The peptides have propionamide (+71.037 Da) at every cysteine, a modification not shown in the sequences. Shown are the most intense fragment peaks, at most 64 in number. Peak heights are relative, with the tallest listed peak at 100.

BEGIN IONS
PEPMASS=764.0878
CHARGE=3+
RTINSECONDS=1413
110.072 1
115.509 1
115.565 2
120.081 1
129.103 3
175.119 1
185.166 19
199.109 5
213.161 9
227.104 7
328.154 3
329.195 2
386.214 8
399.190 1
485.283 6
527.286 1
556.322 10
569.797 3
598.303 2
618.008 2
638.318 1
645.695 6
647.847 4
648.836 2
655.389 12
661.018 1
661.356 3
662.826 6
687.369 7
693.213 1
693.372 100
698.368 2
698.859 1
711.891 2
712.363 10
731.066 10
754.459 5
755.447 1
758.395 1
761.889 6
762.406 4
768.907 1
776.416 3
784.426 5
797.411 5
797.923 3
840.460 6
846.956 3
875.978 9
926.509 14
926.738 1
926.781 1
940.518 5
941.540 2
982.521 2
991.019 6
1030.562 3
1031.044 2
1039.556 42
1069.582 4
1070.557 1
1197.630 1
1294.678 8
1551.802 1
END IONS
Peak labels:
175.119 → y1 +R
329.195 → y3 +PG
386.214 → y4 +G
485.283 → y5 +V
556.322 → y6 +A
655.389 → y7 +V
754.459 → y8 +V
940.518 → y10 +GE
1069.582 → y11 +E
1197.630 → y12 +Q
1294.678 → y13 +P
647.847 → y13^2
711.891 → y14^2 +K
1551.802 → y15 +E
776.416 → y15^2
840.460 → y16^2 +K
875.978 → y17^2 +A
926.509 → y18^2 +T
991.019 → y19^2 +E
661.018 → y19^3
1039.556 → y20^2 +P
693.372 → y20^3
731.066 → y21^3 +L
213.161 → b2 +VL
768.907 → b14^2
982.521 → y19-NH3^2
1030.562 → y20-H2O^2
1031.044 → y20-NH3^2
185.166 → a2
758.395 → parent-NH3^3
199.109 → PE-CO internal
227.104 → PE internal
328.154 → PET internal
399.190 → PETA internal
527.286 → PETAK internal
Interpretation: VLPETAKEKPQEGEVVAVGPGR (firm)
Mods: none | Formula: C100H168N28O33 | Calculated mass: 2289.2329 Da | Error: +3.8 ppm | Bond coverage: 19 of 21 | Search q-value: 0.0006 | Protein match: Co-chaperonin GroES (groES, A0A1M6E6F8) | Protein positions: 26-47 | Cleavage: one end was not made by the enzyme

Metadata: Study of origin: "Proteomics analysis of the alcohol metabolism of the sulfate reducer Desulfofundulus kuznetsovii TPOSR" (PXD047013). Sample source (organism): Desulfofundulus sp. TPOSR. Experimental condition: strain: TPOSR (DSM 110707); genome: GCF_011393055.1; material: cells; treatment: lactate (20 mM) as electron donor; time: mid-exponential phase. Cleavage enzyme: trypsin. Fragmentation was carried out by HCD, with Orbitrap Exploris 480 as the instrument.